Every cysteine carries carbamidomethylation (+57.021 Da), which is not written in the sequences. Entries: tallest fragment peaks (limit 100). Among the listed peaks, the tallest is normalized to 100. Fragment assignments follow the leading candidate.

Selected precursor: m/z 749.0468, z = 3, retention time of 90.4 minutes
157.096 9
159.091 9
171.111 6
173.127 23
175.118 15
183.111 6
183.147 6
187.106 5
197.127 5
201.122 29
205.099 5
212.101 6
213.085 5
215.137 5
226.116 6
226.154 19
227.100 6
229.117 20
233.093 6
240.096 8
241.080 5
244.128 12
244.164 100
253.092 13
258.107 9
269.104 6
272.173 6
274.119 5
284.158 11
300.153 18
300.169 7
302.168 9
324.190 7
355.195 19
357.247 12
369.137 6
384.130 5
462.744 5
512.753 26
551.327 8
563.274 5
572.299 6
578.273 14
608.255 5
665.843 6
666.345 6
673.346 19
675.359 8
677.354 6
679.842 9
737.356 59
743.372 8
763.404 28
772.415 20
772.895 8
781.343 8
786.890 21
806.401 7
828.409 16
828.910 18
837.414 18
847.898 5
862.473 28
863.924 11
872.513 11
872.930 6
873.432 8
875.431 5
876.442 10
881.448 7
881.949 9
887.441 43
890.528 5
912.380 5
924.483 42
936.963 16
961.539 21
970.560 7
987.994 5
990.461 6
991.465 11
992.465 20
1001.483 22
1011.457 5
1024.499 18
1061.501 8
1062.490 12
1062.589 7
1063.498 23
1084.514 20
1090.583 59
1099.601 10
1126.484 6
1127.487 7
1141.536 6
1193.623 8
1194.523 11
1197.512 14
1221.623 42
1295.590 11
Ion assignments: y2 = 244.164, y3++ = 187.106, y5 = 572.299, y6 = 673.346, y7 = 772.415, y8 = 887.441, y9 = 1024.499, y9++ = 512.753, y10++ = 578.273, y15++ = 847.898, b3 = 324.190, b5 = 551.327, b7 = 763.404, b8 = 862.473, b9 = 961.539, b10 = 1090.583, b11 = 1221.623, b12++ = 679.842, b13++ = 737.356, b14++ = 786.890, b15++ = 837.414, b16++ = 872.930, b17++ = 936.963, b18++ = 1001.483, y2-H2O = 226.154, y3-H2O = 355.195, b15-H2O++ = 828.409, b16-H2O++ = 863.924, a2 = 197.127, a10 = 1062.589, a11 = 1193.623, prec-NH3+++ = 743.372, int VA = 171.111, int VT-CO = 173.127, int VT-H2O = 183.111, int VT = 201.122, int PD = 213.085, int EP = 227.100, int VE = 229.117, int QE-H2O = 240.096, int HD = 253.092, int QE = 258.107, int MH = 269.104, int MHD = 384.130, b15-H2O++ 13C = 828.910, b16++ 13C = 873.432
What it could be:
* [-17.0265]-QLVARPDVVEMHDVTAQEPK (99%)
Calculated mass: 2244.1209 Da
Precursor error: -1.0 ppm
Bonds covered: 14 of 19
Source protein: Splicing factor 3b, subunit 2 (SF3B2, A0A671VAC5)
Protein positions: 453-472
Protein's organism: Sparus aurata
Observed mass: 2244.119 Da
Order not fixed by the main ion series: Q1-V3, A4-R5, P6-D7, P19-K20

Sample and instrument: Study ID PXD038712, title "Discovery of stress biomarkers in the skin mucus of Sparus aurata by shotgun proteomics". Sample species: Sparus aurata. Sample conditions: material: skin mucus; treatment: hypoxia. Protease: trypsin. What were the spectra measured on? Q Exactive.